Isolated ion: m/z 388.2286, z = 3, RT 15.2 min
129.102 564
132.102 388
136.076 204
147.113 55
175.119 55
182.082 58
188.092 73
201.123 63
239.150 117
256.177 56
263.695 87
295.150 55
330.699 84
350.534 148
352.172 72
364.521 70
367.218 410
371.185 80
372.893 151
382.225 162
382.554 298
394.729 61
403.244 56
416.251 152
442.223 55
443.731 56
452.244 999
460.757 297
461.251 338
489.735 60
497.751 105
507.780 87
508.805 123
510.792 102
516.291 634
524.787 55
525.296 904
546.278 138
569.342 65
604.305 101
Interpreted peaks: 132.102 y1; 239.150 b2-NH3; 256.177 b2; 330.699 b5++; 382.225 p-H2O+++; 382.554 p-NH3+++; 394.729 b6++; 403.244 b3; 443.731 b7-NH3++; 452.244 b7++; 507.780 b8-NH3++; 516.291 b8++
Candidate sequences: {"VRFTRQDKL": "secure, 99%"}
PTMs: none | Calculated mass: 1161.6618 Da | Mass error: +1.8 ppm | Share of listed intensity explained: 39% | Cleavages seen: 6 of 8 | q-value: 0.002 | Measured neutral mass: 1161.664 Da | Residues the ladder does not order: V1-R2, T4-R5

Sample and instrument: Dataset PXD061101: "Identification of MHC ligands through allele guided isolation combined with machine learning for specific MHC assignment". Biological source: Homo sapiens. The sample: strain: LP-1; material: cell line MHC class I immunopeptides; extract: 35% acetonitrile C18 elution. A protease was not used on the sample before the peptides were measured. The mass spectrometer used was Q Exactive, with HCD as the fragmentation method.